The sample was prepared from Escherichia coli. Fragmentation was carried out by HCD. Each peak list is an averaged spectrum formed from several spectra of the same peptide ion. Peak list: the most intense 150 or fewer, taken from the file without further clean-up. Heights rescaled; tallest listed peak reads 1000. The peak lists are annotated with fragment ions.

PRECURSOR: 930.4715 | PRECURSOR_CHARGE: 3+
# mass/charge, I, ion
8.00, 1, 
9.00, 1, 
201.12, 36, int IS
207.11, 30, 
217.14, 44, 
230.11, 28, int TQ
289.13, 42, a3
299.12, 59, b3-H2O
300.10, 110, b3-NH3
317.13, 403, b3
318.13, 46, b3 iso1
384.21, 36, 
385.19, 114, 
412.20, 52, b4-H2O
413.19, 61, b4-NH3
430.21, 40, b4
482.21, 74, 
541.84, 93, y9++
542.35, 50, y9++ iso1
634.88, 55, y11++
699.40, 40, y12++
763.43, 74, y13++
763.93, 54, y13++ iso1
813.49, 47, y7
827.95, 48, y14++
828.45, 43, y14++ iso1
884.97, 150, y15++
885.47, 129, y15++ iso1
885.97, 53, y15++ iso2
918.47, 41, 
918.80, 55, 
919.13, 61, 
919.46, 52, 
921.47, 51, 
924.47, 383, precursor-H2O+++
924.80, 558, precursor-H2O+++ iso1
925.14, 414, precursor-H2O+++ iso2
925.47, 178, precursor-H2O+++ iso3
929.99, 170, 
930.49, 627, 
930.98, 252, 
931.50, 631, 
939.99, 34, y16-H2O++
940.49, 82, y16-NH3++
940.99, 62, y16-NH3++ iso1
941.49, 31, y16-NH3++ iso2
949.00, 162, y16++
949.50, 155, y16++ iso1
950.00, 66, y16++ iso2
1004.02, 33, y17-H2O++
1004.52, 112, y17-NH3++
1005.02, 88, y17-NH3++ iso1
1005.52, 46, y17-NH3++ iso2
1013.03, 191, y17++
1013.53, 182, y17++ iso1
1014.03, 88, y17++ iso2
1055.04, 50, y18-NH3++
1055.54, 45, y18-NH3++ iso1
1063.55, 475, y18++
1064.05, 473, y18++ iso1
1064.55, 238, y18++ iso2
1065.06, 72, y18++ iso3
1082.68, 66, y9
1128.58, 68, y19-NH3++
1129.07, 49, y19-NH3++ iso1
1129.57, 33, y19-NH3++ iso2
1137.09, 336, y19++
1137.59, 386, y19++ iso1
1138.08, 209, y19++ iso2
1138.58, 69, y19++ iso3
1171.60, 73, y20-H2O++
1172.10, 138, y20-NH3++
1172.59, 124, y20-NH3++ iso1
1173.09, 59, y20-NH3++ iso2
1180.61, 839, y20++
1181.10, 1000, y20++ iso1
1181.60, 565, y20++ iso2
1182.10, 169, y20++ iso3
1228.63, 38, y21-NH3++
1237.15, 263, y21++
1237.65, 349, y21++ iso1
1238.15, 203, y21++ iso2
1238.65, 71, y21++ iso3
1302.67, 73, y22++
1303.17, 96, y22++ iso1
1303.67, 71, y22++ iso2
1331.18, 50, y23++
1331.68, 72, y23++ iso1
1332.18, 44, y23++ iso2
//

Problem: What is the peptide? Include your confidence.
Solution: QGMISFTQQNEQEADRIGIQVLQR
Estimated probability: 0.99